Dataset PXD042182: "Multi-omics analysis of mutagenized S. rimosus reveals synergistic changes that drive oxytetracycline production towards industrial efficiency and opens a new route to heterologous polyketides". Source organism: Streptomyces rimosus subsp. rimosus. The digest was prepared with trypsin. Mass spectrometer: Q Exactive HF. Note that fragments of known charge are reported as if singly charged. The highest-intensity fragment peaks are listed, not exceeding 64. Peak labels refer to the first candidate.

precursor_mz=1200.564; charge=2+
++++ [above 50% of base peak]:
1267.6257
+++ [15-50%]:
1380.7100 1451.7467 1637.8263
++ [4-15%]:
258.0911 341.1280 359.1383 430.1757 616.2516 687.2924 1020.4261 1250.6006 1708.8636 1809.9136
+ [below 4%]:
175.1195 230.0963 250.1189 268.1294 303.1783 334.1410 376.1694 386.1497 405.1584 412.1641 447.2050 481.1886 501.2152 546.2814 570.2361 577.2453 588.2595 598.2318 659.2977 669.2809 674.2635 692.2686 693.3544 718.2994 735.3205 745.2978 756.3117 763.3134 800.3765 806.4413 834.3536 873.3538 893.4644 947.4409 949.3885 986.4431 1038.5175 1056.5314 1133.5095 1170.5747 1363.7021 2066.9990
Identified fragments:
m/z 175.1195: y1
m/z 303.1783: y2
m/z 546.2814: y4
m/z 693.3544: y5
m/z 893.4644: y7
m/z 1056.5314: y8
m/z 1170.5747: y9
m/z 1267.6257: y10
m/z 1380.7100: y11
m/z 1451.7467: y12
m/z 1637.8263: y13
m/z 1708.8636: y14
m/z 1809.9136: y15
m/z 2066.9990: y17
m/z 334.1410: b3
m/z 692.2686: b6
m/z 763.3134: b7
m/z 949.3885: b8
m/z 1020.4261: b9
m/z 1133.5095: b10
m/z 1038.5175: y8-H2O
m/z 1250.6006: y10-NH3
m/z 674.2635: b6-H2O
m/z 745.2978: b7-H2O
m/z 735.3205: a7
m/z 230.0963: internal PC[+57.0215]-CO
m/z 258.0911: internal PC[+57.0215]
m/z 341.1280: internal PC[+57.0215]T-H2O
m/z 359.1383: internal PC[+57.0215]T
m/z 405.1584: internal FPC[+57.0215]
m/z 430.1757: internal PC[+57.0215]TA
m/z 687.2924: internal PC[+57.0215]TAWA
Best hit: ADFPC[+57.0215]TAWAIPNYSLFGWQR
Posterior probability: 99%
Other possibilities: none
Modifications: carbamidomethylation on C5
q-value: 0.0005
From protein: Cyclic pyranopterin monophosphate synthase 1 (moaA1, A0ABY3YUF3)
Protein positions: 251-270
Precursor neutral mass: 2399.113 Da